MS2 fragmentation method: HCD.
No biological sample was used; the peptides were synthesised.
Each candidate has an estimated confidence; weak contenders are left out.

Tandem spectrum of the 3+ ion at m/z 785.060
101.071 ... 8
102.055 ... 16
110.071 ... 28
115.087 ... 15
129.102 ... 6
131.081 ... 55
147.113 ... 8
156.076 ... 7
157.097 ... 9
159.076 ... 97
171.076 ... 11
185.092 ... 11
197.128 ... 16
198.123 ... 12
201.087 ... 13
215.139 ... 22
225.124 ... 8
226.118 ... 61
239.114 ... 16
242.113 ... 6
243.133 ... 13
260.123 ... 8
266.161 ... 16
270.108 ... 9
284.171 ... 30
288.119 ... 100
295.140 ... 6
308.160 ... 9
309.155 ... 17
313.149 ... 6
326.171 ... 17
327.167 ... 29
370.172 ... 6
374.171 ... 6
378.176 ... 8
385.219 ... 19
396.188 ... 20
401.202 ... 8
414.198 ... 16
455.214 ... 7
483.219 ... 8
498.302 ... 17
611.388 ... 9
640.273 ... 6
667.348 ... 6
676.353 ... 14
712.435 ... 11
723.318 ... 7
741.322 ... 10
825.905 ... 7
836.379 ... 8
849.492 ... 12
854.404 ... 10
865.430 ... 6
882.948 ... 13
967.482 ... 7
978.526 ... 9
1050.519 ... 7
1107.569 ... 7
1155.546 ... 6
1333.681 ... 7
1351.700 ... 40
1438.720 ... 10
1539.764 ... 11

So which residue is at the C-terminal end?
Lysine, i.e. K.

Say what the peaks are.
b3 288.119; b2 159.076; PQ internal 226.118; a2 131.081; y11 1351.700; y2 284.171; PQT internal 327.167; Imm-H 110.071; LT internal 215.139; y3 385.219; y4 498.302; PQT-H2O internal 309.155; Imm-E 102.055; y2-H2O 266.161; TSPQ internal 414.198; HT internal 239.114; LT-H2O internal 197.128; y11^2+ 676.353; EL internal 243.133; AE internal 201.087; y15^2+ 882.948; y7 849.492; PQ-CO internal 198.123; y6 712.435; SP internal 185.092; y13 1539.764; y12 1438.720; PFEEHT internal 741.322; b3-H2O 270.108; y8 978.526; y5 611.388; SP-CO internal 157.097; Imm-Q 101.071; y1 147.113; a3 260.123; EL-H2O internal 225.124; b4 401.202; y11-H2O 1333.681; y14-NH3^2+ 825.905; y9 1107.569; SPQ-H2O internal 295.140; y11-H2O^2+ 667.348; y1-H2O 129.102; PFEEH internal 640.273; SPQ internal 313.149; PFE internal 374.171

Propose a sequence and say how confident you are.
SAELTSPQTSPFEEHTILTHK
Estimated confidence: secure
Other contenders: none

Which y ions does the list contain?
y1, y2, y3, y4, y5, y6, y7, y8, y9, y11, y12, y13 and y15.

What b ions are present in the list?
b2, b3 and b4.

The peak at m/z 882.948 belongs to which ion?
Peak m/z 882.948 -> y15^2+: the last 15 residues (PQTSPFEEHTILTHK), charge 2+.